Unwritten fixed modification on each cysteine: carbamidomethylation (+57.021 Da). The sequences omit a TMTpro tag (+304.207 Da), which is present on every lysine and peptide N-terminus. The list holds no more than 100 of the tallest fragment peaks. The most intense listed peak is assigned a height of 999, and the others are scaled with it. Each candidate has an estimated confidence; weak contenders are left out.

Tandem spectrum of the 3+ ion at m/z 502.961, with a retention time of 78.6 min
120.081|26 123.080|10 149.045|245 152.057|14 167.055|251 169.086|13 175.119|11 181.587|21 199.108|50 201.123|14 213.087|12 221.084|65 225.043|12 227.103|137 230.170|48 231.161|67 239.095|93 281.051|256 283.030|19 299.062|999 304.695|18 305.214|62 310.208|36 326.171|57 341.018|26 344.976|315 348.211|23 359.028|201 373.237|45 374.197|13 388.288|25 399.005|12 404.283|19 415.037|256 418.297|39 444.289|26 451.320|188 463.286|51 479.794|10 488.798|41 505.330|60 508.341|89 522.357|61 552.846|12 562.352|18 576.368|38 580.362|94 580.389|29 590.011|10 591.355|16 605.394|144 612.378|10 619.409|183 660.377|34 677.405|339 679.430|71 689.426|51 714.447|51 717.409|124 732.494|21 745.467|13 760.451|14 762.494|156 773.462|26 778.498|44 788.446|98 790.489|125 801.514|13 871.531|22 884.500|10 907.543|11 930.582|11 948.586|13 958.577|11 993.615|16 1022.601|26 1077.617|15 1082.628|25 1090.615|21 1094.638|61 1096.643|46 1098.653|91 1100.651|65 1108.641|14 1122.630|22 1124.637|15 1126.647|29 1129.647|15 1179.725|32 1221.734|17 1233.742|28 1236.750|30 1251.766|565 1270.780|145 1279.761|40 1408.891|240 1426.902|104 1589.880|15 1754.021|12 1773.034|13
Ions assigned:
y1 +K: 451.320
y2 +A: 522.357
y3 +P: 619.409
y3++: 310.208
y4 +L: 732.494
b1++ +R: 231.161
b2++ +F: 304.695
y2-NH3: 505.330
y5-H3PO4: 801.514
y6-H3PO4: 948.586
b2-NH3: 591.355
b3-H3PO4: 677.405
b4-H3PO4: 790.489
b6-H3PO4: 958.577
b6-H3PO4++: 479.794
a2: 580.389
imm(F): 120.081
tag ion: 305.214
Sequence: RFS[Phospho]LPAK (prob. 0.99)
Modified residues: phosphorylation on S3
Chemical formula: C54[13C]14H114N13[15N]4O18P
Theoretical neutral mass: 1505.8616 Da
Backbone bonds with an ion: 6 of 6
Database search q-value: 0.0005
Organism: Mus musculus

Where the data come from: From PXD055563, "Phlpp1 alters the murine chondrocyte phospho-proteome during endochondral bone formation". Species of origin: Mus musculus. Sample conditions: material: chondrocytes; extract: phosphopeptide enriched (Fe-NTA); fraction: 10. Proteolytic enzyme: trypsin. The mass spectrometer was Orbitrap Fusion Lumos.